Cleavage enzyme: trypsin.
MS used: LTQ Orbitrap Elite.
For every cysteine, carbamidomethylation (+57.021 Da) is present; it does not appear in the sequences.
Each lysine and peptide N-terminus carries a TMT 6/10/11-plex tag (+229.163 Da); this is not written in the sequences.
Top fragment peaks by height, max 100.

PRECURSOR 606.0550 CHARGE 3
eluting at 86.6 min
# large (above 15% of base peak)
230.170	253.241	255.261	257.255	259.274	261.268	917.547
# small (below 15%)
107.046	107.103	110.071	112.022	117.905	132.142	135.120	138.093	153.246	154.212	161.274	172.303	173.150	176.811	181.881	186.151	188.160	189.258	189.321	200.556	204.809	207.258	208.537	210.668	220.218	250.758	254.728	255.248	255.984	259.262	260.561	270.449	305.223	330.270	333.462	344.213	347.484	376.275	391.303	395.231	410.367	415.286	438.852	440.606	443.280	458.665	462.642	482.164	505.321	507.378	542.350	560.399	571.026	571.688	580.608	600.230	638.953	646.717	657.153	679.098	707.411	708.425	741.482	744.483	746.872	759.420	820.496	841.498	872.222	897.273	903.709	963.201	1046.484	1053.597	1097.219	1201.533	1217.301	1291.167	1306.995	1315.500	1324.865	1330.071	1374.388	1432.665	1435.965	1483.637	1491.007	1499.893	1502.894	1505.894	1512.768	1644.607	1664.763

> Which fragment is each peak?
376.275 y1+ +K | 505.321 y2+ +E | 707.411 y4+ +TT | 820.496 y5+ +L | 917.547 y6+ +P | 344.213 b1+ +N | 443.280 b2+ +V | 542.350 b3+ +V | 415.286 a2+ | 230.170 cleaved tag

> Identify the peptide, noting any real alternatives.
NVVKPLTTEK
Match confidence: 0.99

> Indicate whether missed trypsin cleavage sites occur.
There are none.

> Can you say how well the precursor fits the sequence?
Theory gives m/z 606.0552; the error is then -0.4 ppm.

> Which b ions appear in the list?
b1, b2 and b3.

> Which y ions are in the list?
y1, y2, y4, y5 and y6.